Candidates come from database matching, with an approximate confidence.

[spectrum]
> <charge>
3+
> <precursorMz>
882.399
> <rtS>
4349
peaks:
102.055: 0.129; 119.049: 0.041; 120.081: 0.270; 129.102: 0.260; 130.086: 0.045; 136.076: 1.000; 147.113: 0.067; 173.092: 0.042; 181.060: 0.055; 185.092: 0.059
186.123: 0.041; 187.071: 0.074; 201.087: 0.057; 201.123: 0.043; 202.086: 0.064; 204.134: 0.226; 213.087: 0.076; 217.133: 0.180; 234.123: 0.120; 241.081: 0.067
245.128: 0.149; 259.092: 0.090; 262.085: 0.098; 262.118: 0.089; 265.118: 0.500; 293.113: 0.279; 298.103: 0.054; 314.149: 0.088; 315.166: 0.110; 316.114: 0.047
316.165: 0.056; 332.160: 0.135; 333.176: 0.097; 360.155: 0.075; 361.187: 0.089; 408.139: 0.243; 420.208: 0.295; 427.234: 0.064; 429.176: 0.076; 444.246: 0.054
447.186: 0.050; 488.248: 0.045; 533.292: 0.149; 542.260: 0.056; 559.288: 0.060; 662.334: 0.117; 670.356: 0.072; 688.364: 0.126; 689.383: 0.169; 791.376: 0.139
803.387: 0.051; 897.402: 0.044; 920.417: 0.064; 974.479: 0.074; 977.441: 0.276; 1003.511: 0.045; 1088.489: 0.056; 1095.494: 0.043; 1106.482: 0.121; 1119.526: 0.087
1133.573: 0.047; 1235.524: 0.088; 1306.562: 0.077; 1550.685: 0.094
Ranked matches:
  YEDPFSIKDPFAEEGEEELSEGK: very high
Chemical formula: C117H169N25O45
Calculated monoisotopic mass: 2644.1704 Da
Matched intensity: 83%
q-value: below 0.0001
Precursor neutral mass: 2644.175 Da
Order taken from the database: Y1-E2, P4-I7, K8-D9, P10-F11
Interpreted peaks:
102.06  E immonium
120.08  F immonium
129.10  y1-H2O
130.09  y1-NH3
136.08  Y immonium
147.11  y1
173.09  int. AE-CO
185.09  int. DP-CO
186.12  y2-H2O
187.07  int. EG
201.09  int. AE
201.12  int. SI
204.13  y2
213.09  int. DP
217.13  int. PF-CO
241.08  int. EE-H2O
245.13  int. PF
259.09  int. EE
265.12  a2
293.11  b2
298.10  int. EEG-H2O
314.15  int. PFS-H2O
315.17  y3-H2O
316.11  int. EEG
316.17  int. PFA
332.16  int. PFS
333.18  y3
360.16  int. DPF
408.14  b3
420.21  y4
444.25  int. SIKD
447.19  int. DPFS
488.25  int. KDPF
533.29  y5
662.33  y6
688.36  int. PFSIKD
791.38  y7
897.40  y16^2+
920.42  y8
977.44  y9
1095.49  b9
1106.48  y10
1119.53  y20^2+
1235.52  y11
1306.56  y12
1550.69  y14

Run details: The sample was sourced from Drosophila melanogaster. The protein sample was treated with trypsin for digestion. Acquisition details: instrument Q Exactive, fragmentation HCD.